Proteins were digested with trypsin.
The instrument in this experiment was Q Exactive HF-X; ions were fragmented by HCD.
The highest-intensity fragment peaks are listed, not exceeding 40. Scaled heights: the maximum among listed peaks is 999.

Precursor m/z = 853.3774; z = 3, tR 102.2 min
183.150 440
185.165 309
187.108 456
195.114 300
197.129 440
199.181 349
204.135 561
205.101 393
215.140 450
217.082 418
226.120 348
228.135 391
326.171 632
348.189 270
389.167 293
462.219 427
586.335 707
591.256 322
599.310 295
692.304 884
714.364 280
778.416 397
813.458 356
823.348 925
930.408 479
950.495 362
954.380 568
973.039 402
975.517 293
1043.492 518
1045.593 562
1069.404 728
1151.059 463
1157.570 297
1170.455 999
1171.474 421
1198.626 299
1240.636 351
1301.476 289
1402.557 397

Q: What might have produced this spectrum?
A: VSSDPLDSELLTMTDMMTEEEGK
Confidence in the match: 99%

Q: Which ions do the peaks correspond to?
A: y10 = 1170.455, y7 = 823.348, y6 = 692.304, y9 = 1069.404, int(DPL) = 326.171, y8 = 954.380, y2 = 204.135, b10 = 1043.492, b9 = 930.408, b2 = 187.108, int(LT) = 215.140, int(LT-H2O) = 197.129, y4 = 462.219, int(SE) = 217.082, y12 = 1402.557, y5 = 591.256, b6 = 599.310, b4 = 389.167

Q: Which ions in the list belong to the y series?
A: y2, y4, y5, y6, y7, y8, y9, y10 and y12.

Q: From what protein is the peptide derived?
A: Zinc finger MYM-type protein 2 (Zmym2, Q9CU65), residues 940 to 962.

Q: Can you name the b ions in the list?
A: b2, b4, b6, b9 and b10.

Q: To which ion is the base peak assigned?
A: Ion y10 is the peak at m/z 1170.455: the last 10 residues (TDMMTEEEGK), charge 1+.